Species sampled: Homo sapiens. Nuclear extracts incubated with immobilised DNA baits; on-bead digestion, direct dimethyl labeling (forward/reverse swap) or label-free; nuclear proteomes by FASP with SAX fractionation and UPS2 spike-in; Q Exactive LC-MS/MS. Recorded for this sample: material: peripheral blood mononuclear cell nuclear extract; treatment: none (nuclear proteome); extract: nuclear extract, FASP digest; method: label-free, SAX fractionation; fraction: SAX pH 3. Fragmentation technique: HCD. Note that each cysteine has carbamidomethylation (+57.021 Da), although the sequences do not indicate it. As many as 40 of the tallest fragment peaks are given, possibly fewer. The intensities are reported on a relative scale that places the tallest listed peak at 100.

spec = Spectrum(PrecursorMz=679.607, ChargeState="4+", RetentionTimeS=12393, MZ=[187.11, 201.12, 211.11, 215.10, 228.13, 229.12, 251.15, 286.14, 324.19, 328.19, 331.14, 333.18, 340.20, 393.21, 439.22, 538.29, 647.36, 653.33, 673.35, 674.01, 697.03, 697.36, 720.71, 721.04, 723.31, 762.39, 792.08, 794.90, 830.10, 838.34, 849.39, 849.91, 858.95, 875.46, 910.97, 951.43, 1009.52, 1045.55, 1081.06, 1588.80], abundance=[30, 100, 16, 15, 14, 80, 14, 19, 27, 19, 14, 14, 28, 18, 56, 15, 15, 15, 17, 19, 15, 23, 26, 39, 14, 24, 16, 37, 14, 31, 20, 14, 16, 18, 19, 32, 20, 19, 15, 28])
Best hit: EVLDVAAGMIKPGVTTEEIDHAVHLA [90%]
Chemical formula: C119H195N31O39S | Matched intensity: 69% | Observed mass: 2714.399 Da
Explained peaks: int(DV-28) (187.11) | a(2) (201.12) | b(2)-18 (211.11) | int(DV) (215.10) | b(2) (229.12) | int(HL) (251.15) | int(DVA) (286.14) | int(VLD) (328.19) | int(AAGM) (331.14) | y(3) (340.20) | b(4)-18 (439.22) | b(5)-18 (538.29) | y(6) (647.36) | y(19)^3 (673.35) | y(20)^3 (697.03) | y(20)^3 iso1 (697.36) | y(21)^3 (720.71) | y(21)^3 iso1 (721.04) | y(7) (762.39) | y(23)^3 (792.08) | y(15)^2 (794.90) | y(16)^2 (858.95) | y(19)^2 (1009.52) | y(15) (1588.80)